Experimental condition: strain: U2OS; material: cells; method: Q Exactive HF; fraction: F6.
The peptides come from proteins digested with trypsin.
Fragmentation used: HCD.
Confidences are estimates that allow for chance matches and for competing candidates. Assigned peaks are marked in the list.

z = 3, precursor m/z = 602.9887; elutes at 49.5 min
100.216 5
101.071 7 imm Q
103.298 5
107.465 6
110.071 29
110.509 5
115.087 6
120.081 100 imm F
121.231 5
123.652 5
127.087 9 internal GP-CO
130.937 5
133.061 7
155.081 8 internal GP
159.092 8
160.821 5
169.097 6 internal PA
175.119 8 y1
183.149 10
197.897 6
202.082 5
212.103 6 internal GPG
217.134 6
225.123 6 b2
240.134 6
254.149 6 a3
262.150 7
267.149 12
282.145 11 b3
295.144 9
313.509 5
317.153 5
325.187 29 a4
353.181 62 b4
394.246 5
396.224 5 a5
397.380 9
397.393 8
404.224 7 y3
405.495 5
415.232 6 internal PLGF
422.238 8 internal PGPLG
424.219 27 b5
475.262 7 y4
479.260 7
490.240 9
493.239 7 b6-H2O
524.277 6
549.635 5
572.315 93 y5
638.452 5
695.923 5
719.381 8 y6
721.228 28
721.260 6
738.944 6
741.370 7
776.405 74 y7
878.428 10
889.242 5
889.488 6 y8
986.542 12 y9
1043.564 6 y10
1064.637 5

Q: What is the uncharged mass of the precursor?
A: First m/z − 1.00728, then × 3: 1805.944 Da.

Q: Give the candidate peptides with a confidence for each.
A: [Gln->pyro-Glu]-QLGAASVGPGPLGFPATQR
Match confidence: near certain, 99%
Competing matches: none

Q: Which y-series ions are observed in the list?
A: y1, y3, y4, y5, y6, y7, y8, y9 and y10.